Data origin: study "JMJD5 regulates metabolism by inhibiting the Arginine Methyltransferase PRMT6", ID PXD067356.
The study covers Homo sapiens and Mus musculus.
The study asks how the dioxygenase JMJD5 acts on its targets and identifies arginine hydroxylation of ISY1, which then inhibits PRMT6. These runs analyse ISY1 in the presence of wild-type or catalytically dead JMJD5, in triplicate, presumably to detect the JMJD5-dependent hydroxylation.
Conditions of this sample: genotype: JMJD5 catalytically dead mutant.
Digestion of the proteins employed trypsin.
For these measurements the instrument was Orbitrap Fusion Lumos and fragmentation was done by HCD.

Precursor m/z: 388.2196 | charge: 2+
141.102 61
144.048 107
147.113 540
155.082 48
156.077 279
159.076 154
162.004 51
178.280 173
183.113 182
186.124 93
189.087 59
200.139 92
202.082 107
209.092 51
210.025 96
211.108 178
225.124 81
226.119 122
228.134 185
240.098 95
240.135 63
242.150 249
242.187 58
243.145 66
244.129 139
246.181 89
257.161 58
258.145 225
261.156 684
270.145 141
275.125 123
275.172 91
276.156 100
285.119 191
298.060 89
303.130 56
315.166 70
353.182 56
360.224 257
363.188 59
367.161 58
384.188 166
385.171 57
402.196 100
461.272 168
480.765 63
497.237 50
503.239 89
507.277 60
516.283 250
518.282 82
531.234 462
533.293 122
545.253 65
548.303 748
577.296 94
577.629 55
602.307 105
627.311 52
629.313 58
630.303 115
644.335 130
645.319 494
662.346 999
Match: INSTVNK
Chance of being right: 0.99
Modifications: none; Chemical formula: C32H58N10O12; Explained intensity: 51%; Cleavages seen: 6 of 6; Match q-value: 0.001
Ions assigned:
ion	m/z
y1	147.113
int. ST	189.087
a2	200.139
int. NS	202.082
b2-17	211.108
b2	228.134
y2-18	243.145
y2-17	244.129
y2	261.156
int. NST-18	285.119
int. NST	303.130
b3	315.166
y3	360.224
int. NSTV	402.196
y4	461.272
y5	548.303
y6-18	644.335
y6-17	645.319
y6	662.346